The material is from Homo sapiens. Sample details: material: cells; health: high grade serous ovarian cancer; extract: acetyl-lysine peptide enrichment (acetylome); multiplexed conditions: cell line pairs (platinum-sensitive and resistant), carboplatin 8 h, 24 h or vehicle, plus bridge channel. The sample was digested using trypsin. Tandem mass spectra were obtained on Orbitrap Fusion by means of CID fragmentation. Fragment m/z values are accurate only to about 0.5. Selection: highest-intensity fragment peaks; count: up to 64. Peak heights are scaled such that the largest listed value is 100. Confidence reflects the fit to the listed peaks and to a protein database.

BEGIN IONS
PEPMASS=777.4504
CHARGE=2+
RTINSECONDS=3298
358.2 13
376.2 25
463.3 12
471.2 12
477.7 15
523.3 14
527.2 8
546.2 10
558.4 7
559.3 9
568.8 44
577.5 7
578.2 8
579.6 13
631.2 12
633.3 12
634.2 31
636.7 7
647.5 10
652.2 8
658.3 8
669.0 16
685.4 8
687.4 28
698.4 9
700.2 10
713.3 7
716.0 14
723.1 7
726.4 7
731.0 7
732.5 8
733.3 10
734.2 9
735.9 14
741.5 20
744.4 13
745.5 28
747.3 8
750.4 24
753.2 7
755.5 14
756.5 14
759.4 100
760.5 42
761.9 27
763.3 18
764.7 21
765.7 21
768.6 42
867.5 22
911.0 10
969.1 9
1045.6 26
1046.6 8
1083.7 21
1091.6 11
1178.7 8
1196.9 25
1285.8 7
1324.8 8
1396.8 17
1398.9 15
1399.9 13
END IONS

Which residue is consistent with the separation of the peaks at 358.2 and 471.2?
The difference is 113.0, which corresponds to leucine or isoleucine (L/I), residue mass 113.1.

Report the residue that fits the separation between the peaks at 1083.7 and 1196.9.
The difference is 113.2, which corresponds to leucine or isoleucine (L/I), residue mass 113.1.

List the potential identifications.
(tmt)-QLSESFK(ac)SK(tmt)
Assignment confidence: 99%

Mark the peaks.
358.2: b1; 376.2: y1; 463.3: y2; 471.2: b2; 558.4: b3; 633.3: y3; 687.4: b4; 756.5: b5-H2O; 768.6: precursor-H2O^2+; 867.5: y5; 1083.7: y7; 1091.6: b7; 1178.7: b8; 1196.9: y8

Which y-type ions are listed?
y1, y2, y3, y5, y7 and y8.

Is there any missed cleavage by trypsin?
Zero missed sites.

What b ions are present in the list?
b1, b2, b3, b4, b7 and b8.